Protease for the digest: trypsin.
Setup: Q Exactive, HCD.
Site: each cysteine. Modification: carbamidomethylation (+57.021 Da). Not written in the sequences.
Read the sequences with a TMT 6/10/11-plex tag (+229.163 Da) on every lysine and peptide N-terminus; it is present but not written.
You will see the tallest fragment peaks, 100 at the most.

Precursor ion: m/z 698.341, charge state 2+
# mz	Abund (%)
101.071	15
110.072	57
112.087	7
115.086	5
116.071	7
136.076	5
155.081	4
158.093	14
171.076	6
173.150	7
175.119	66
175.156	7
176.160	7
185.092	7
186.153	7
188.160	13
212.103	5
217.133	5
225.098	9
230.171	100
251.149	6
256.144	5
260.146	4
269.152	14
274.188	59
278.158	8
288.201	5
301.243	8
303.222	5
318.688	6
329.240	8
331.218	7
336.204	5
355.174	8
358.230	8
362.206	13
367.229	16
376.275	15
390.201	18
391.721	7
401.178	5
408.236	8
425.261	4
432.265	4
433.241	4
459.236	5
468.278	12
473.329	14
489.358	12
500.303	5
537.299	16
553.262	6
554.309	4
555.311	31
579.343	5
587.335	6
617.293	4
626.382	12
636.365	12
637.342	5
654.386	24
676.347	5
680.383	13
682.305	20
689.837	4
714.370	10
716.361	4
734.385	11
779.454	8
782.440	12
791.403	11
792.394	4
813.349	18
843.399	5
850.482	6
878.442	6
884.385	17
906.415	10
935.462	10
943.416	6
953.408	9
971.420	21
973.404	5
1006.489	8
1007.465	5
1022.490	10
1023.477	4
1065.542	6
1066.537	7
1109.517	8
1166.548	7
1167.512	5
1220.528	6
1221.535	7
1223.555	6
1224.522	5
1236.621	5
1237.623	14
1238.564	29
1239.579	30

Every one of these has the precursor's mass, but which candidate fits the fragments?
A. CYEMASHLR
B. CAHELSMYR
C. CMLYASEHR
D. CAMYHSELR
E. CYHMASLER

A (CYEMASHLR).

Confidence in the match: 99%
Peaks accounted for: imm(H) = 110.072; imm(R-NH3) = 112.087; imm(Y) = 136.076; y(1)-NH3 = 158.093; y(1) = 175.119; intact tag = 230.171; y(2) = 288.201; a(1) = 362.206; b(1) = 390.201; y(3)-NH3 = 408.236; y(3) = 425.261; b(2) = 553.262; b(3) = 682.305; prec-NH3^2 = 689.837; y(6) = 714.370; b(4) = 813.349; y(7) = 843.399; b(5) = 884.385; a(6) = 943.416; b(6)-H2O = 953.408; b(6) = 971.420; y(8) = 1006.489; b(8) = 1221.535